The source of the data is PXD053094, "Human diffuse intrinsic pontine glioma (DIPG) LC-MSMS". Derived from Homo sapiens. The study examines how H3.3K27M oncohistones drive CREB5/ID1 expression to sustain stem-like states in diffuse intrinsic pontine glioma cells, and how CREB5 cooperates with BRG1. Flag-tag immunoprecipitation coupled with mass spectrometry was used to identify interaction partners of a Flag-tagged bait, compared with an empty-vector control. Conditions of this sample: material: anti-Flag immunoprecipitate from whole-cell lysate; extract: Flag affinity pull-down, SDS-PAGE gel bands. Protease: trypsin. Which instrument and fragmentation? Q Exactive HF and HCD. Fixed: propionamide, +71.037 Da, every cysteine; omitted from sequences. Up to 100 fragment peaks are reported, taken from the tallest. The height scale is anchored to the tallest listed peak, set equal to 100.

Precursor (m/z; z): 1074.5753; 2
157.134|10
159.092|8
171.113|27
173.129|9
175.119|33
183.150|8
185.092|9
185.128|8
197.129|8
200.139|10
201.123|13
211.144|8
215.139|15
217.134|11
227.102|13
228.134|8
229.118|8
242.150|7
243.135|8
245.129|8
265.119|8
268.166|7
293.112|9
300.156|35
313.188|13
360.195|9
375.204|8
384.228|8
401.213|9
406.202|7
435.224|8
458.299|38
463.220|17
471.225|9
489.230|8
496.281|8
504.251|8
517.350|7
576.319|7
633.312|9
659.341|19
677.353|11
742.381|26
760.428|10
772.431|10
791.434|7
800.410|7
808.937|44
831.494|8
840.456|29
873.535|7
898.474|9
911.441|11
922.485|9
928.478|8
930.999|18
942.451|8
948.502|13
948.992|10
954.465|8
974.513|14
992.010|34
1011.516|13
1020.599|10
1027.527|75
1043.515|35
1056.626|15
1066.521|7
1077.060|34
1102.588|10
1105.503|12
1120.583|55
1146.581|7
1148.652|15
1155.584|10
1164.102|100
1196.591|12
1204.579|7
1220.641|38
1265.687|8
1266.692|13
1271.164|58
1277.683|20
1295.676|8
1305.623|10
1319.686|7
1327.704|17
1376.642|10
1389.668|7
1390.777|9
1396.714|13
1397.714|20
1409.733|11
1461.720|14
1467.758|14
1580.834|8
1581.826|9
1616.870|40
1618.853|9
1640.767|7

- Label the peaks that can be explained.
  y1 (175.119), y4 (517.350), y6 (760.428), y8 (1020.599), y9 (1148.652), y10 (1277.683), y11 (1390.777), y13 (1616.870), y13++ (808.937), y15++ (930.999), y16++ (974.513), b2 (201.123), y15-NH3++ (922.485), a2 (173.129)

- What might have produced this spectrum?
  SISPFPELEQFLQDTIKR - 99%